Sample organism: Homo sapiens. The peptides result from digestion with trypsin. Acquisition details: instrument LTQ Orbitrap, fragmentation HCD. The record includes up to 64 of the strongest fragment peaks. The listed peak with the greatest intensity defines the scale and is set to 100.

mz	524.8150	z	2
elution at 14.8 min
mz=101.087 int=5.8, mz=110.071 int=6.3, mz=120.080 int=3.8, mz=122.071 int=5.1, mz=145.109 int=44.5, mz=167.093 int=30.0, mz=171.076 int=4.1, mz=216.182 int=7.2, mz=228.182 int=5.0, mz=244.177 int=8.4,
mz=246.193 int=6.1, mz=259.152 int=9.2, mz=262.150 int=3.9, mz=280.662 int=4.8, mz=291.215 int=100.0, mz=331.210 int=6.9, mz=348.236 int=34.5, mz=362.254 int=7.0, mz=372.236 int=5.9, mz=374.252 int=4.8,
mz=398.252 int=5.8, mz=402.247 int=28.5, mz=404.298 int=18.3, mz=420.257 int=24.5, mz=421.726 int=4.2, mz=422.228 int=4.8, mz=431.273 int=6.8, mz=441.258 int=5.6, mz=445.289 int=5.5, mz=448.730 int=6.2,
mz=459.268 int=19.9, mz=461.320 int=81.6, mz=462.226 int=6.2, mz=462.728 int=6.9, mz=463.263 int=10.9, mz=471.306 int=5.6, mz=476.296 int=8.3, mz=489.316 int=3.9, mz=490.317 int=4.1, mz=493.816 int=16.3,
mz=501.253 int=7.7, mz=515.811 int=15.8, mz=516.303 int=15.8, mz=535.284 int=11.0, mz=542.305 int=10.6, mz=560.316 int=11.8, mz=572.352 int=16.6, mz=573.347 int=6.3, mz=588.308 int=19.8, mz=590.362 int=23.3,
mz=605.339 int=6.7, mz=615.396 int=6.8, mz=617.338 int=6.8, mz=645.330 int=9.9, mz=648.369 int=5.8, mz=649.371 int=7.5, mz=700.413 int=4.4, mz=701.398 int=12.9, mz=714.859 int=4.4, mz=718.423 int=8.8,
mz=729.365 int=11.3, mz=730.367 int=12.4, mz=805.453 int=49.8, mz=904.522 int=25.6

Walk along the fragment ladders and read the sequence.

The uncharged mass of the precursor at m/z 524.8150 (2+) is 1047.615 Da.

y series, read from the C-terminus, starting from water plus a proton (19.018):
y1 291.215: +272.197 = K(+144.10)
y2 404.298: +113.083 = L/I
y3 461.320: +57.022 = G
y4 590.362: +129.042 = E
y5 718.423: +128.061 = Q
y6 805.453: +87.030 = S
MH+ - last y ion: 243.17 = V with the terminal +144.10

b ladder, starting at 1.007 for a proton, read from the N-terminus:
b1 244.177: +243.170 = V with the terminal +144.10
b2 331.210: +87.033 = S
b3 459.268: +128.058 = Q
b4 588.308: +129.040 = E
b5 645.330: +57.022 = G
MH+ less water exceeds the last b ion by 385.28, corresponding to a gap, perhaps K(+144.10) + L/I

The peptide that matches is (itraq4)-VSQEGLK(itraq4), with a calculated mass of 1047.617 Da. Note that the steps do not separate L from I.

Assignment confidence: 0.99
Fragment annotation:
291.22	y1
404.30	y2
461.32	y3
590.36	y4
718.42	y5
805.45	y6
244.18	b1
331.21	b2
459.27	b3
588.31	b4
645.33	b5
572.35	y4-H2O
700.41	y5-H2O
701.40	y5-NH3
441.26	b3-H2O
216.18	a1
431.27	a3
560.32	a4
617.34	a5
515.81	precursor-H2O²⁺
516.30	precursor-NH3²⁺
145.11	cleaved tag